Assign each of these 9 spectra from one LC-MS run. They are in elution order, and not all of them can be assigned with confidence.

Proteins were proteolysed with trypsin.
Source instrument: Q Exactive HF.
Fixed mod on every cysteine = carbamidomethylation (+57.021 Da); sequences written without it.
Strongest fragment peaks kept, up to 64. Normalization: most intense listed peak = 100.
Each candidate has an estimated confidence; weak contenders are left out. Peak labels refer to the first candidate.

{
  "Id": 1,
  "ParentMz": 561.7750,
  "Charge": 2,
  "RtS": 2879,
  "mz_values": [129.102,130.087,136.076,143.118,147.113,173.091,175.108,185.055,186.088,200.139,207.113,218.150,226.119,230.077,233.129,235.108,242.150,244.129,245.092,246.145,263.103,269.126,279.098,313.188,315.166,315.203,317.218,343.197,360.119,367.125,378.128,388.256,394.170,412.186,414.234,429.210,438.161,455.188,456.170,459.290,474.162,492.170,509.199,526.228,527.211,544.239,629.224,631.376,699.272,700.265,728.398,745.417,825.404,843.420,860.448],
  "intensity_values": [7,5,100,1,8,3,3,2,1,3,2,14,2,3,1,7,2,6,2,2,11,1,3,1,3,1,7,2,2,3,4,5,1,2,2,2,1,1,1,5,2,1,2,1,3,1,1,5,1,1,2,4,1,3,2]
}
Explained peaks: 147.113: y1; 218.150: y2; 317.218: y3; 388.256: y4; 459.290: y5; 631.376: y7; 745.417: y8; 860.448: y9; 263.103: b2; 378.128: b3; 492.170: b4; 129.102: y1-H2O; 130.087: y1-NH3; 200.139: y2-H2O; 728.398: y8-NH3; 843.420: y9-NH3; 245.092: b2-H2O; 360.119: b3-H2O; 474.162: b4-H2O; 235.108: a2; 173.091: internal AT; 186.088: internal NA; 226.119: internal ATA-H2O; 230.077: internal DN; 242.150: internal AAV; 244.129: internal ATA; 279.098: internal YD; 313.188: internal AAVA; 315.166: internal ATAA; 343.197: internal TAAV; 136.076: Imm-Y
Rank 1: (fo)-AYDNATAAVAK
Reliability: likely, 80%
Other possibilities: something else - unlikely, 20%

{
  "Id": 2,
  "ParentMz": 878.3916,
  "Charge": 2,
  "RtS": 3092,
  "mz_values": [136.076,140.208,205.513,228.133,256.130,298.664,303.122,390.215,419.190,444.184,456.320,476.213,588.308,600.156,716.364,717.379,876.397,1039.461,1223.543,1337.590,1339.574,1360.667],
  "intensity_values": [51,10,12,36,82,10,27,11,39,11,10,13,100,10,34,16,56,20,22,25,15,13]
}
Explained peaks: 588.308: y5; 716.364: y7; 876.397: y8; 1039.461: y9; 1223.543: y11; 1337.590: y13; 256.130: b3; 419.190: b4; 476.213: b5; 228.133: a3; 136.076: Imm-Y
Rank 1: (fo)-GGLYGGPSYCGAPTSQR
Reliability: probable, 90%
Other possibilities: none close

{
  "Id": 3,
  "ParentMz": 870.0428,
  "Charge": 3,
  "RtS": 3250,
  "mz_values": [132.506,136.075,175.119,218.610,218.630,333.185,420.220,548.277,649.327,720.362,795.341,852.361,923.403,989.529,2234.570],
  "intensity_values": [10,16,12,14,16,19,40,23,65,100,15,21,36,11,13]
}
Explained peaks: 175.119: y1; 333.185: y3; 420.220: y4; 548.277: y5; 649.327: y6; 720.362: y7; 136.075: Imm-Y
Rank 1: GYRDGFGASGSCEVDAVCATQSGTR
Reliability: probable, 90%
Other possibilities: none close

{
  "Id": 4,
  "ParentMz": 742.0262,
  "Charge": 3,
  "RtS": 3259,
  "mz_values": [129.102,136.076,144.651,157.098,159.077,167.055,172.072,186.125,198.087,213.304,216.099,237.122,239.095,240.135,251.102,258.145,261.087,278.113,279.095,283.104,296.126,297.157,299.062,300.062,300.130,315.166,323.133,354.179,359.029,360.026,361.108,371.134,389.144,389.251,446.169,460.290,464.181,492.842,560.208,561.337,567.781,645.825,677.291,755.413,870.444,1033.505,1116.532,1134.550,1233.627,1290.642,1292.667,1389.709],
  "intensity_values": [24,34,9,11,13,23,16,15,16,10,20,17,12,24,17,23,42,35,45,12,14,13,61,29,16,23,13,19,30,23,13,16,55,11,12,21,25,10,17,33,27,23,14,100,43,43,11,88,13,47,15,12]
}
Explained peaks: 389.251: y3; 460.290: y4; 561.337: y5; 755.413: y7; 870.444: y8; 1033.505: y9; 1134.550: y10; 567.781: y10++; 1233.627: y11; 1290.642: y12; 645.825: y12++; 1389.709: y13; 279.095: b2; 464.181: b4; 677.291: b6; 186.125: y3-H2O++; 1116.532: y10-H2O; 261.087: b2-H2O; 389.144: b3-H2O; 446.169: b4-H2O; 560.208: b5-H2O; 251.102: a2; 129.102: internal VG-CO; 157.098: internal VG; 159.077: internal SA; 172.072: internal GN; 198.087: internal SQ-H2O; 216.099: internal SQ; 240.135: internal VSA-H2O; 258.145: internal VSA; 300.130: internal QGN; 315.166: internal SAVG; 136.076: Imm-Y
Rank 1: (fo)-YSQGNVSAVGVTYDGHTALTR
Reliability: probable, 85%
Other possibilities: something else - unlikely, 15%

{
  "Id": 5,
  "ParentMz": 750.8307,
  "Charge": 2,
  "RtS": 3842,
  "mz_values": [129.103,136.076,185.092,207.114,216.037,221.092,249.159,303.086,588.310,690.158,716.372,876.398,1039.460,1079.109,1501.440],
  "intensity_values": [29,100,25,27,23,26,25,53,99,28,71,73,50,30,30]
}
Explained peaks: 588.310: y5; 716.372: y7; 876.398: y8; 1039.460: y9; 221.092: b2; 185.092: internal PS; 136.076: Imm-Y
Rank 1: YGGPSYCGAPTSQR
Reliability: probable, 90%
Other possibilities: none close

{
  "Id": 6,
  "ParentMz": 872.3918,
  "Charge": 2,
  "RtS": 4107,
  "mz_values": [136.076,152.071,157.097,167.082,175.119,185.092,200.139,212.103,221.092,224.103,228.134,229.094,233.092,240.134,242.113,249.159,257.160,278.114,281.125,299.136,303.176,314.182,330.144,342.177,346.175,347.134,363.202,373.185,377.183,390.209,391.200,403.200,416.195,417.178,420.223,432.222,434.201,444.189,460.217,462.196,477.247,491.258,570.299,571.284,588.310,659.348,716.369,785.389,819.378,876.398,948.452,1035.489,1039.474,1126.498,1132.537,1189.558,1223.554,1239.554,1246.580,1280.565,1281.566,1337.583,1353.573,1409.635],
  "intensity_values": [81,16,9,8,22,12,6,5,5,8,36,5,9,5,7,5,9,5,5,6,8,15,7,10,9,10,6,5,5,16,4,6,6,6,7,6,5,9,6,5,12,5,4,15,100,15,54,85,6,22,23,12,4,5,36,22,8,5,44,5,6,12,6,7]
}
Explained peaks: 175.119: y1; 303.176: y2; 390.209: y3; 491.258: y4; 588.310: y5; 659.348: y6; 716.369: y7; 876.398: y8; 1039.474: y9; 1126.498: y10; 1239.554: y11; 1353.573: y13; 228.134: b3; 391.200: b4; 570.299: y5-H2O; 571.284: y5-NH3; 373.185: b4-H2O; 200.139: a3; 363.202: a4; 221.092: internal YG; 278.114: internal YGG; 136.076: Imm-Y
Rank 1: GGLYGGP(ox)SYCGAPTSQR
Reliability: possible, 40%
Other possibilities: something else - possible, 60%

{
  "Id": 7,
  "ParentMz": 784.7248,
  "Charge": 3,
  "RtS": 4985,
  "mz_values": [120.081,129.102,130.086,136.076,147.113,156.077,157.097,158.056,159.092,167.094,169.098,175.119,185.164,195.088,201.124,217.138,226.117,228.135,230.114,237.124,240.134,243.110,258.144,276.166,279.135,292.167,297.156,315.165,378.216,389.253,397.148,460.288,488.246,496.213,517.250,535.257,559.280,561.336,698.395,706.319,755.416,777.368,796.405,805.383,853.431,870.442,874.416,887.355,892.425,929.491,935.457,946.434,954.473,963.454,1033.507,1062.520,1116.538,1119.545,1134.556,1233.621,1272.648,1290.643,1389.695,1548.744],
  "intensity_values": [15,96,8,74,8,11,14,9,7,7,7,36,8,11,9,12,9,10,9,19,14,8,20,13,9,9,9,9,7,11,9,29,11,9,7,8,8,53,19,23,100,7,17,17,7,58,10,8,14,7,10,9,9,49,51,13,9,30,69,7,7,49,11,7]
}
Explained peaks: 175.119: y1; 276.166: y2; 389.253: y3; 460.288: y4; 561.336: y5; 698.395: y6; 755.416: y7; 378.216: y7++; 870.442: y8; 1033.507: y9; 1134.556: y10; 1233.621: y11; 1290.643: y12; 157.097: b1; 535.257: b4; 706.319: b6; 805.383: b7; 892.425: b8; 963.454: b9; 1062.520: b10; 1119.545: b11; 1116.538: y10-H2O; 946.434: b9-NH3; 129.102: a1; 292.167: a2; 935.457: a9; 167.094: internal GH-CO; 195.088: internal GH; 201.124: internal VT; 228.135: internal AVG; 240.134: internal VSA-H2O; 258.144: internal VSA; 315.165: internal SAVG; 136.076: Imm-Y
Rank 1: (fo)-KYSQGNVSAVGVTYDGHTALTR
Reliability: possible, 55%
Other possibilities: KYS(fo)QGNVSAVGVTYDGHTALTR - unlikely, 35%
The site of the modification is ambiguous.

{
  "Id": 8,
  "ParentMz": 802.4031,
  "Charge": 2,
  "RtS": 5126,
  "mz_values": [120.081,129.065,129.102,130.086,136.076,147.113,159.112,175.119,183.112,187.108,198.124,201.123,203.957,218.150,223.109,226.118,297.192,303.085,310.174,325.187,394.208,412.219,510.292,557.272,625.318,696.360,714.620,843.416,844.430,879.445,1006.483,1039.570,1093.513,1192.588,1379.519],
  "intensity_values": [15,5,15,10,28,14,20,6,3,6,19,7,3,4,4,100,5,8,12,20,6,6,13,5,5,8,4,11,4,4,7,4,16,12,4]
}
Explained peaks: 147.113: y1; 310.174: y2; 510.292: y4; 625.318: y5; 696.360: y6; 843.416: y7; 1006.483: y8; 1093.513: y9; 1192.588: y10; 187.108: b2; 412.219: b4; 129.102: y1-H2O; 130.086: y1-NH3; 394.208: b4-H2O; 159.112: a2; 183.112: internal SL-H2O; 198.124: internal PQ-CO; 201.123: internal SL; 226.118: internal PQ; 325.187: internal VPQ; 120.081: Imm-F; 136.076: Imm-Y
Rank 1: SVPQVSYFADSLYK
Reliability: confident, 99%
Other possibilities: none close

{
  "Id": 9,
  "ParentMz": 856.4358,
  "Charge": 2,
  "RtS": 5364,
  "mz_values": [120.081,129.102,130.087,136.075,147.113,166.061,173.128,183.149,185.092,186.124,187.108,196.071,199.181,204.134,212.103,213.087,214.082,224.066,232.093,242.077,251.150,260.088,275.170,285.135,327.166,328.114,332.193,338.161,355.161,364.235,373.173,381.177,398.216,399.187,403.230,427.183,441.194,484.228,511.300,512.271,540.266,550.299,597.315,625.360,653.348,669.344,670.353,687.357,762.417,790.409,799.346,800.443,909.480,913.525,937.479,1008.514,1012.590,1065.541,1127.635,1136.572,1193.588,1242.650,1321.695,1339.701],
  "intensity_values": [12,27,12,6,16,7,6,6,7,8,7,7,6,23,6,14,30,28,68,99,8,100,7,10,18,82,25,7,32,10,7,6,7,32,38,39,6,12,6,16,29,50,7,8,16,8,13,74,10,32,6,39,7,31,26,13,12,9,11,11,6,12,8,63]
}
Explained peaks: 147.113: y1; 204.134: y2; 275.170: y3; 332.193: y4; 403.230: y5; 550.299: y6; 687.357: y7; 800.443: y8; 913.525: y9; 1012.590: y10; 1242.650: y12; 1339.701: y13; 670.353: y13++; 260.088: b3; 373.173: b4; 799.346: b8; 129.102: y1-H2O; 130.087: y1-NH3; 186.124: y2-H2O; 187.108: y2-NH3; 1321.695: y13-H2O; 790.409: y16-NH3++; 242.077: b3-H2O; 355.161: b4-H2O; 232.093: a3; 185.092: internal PD-CO; 213.087: internal PD; 251.150: internal LH; 285.135: internal HF; 328.114: internal PDD; 364.235: internal LLH; 398.216: internal LHF; 427.183: internal PDDV; 511.300: internal LLHF; 540.266: internal PDDVL; 653.348: internal PDDVLL; 120.081: Imm-F
Rank 1: (fo)-SGSLPDDVLLHFAGAGK
Reliability: likely, 80%
Other possibilities: something else - unlikely, 20%